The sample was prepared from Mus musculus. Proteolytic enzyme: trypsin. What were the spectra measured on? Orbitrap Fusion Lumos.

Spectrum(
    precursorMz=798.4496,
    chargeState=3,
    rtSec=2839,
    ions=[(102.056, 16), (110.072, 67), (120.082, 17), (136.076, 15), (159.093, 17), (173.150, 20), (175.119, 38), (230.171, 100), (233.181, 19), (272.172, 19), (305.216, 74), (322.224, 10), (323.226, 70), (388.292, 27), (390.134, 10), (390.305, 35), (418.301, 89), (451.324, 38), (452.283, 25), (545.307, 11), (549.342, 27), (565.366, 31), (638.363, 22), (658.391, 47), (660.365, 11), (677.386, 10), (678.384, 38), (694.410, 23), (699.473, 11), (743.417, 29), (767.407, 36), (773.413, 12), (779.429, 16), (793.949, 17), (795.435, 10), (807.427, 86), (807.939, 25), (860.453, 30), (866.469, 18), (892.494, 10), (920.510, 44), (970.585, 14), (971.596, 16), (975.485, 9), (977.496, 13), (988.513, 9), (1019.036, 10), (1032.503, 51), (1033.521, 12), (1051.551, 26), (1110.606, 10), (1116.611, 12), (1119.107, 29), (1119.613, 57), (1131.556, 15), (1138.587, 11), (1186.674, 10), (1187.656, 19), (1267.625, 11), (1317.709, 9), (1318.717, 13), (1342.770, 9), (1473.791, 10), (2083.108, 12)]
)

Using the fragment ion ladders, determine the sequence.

The neutral mass calculated from the precursor m/z 798.4496 and charge 3+ is 2392.327 Da.

y ions, from the C-terminus, starting at water plus a proton (19.018):
y1 451.324: +432.306 = K(+304.21)
y2 565.366: +114.042 = N
y3 694.410: +129.044 = E
y 1342.770: +648.360 = a gap (residues unknown)
From the final y ion to the whole peptide (MH+): 1050.56 = a gap (residues unknown)

b ions read from the N-terminal end; the starting point is a proton (1.007):
b1 418.301: +417.294 = L/I with the terminal +304.21
b2 549.342: +131.041 = M
b3 678.384: +129.042 = E
b4 807.427: +129.043 = E
b5 920.510: +113.083 = L/I
b6 1051.551: +131.041 = M
b7 1138.587: +87.036 = S
b8 1267.625: +129.038 = E

b 1267.625 plus y 694.410 differs from the neutral mass plus two protons by 432.31 = K(+304.21)

Peptide matched to the spectrum: [TMTpro]-LMEEIMSEK[TMTpro]ENK[TMTpro], computed mass 2392.316 Da. The steps do not tell L from I, so the letters chosen there are not shown by the ladders.

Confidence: 99%
Fragment annotation: 102.056 [imm. E], 305.216 [intact tag], 390.134 [int. MEE], 390.305 [a1], 418.301 [b1], 451.324 [y1], 549.342 [b2], 565.366 [y2], 660.365 [b3-H2O], 677.386 [y3-NH3], 678.384 [b3], 694.410 [y3], 779.429 [a4], 793.949 [y8++], 807.427 [b4], 920.510 [b5], 988.513 [y11++], 1051.551 [b6], 1138.587 [b7], 1267.625 [b8], 1342.770 [y6]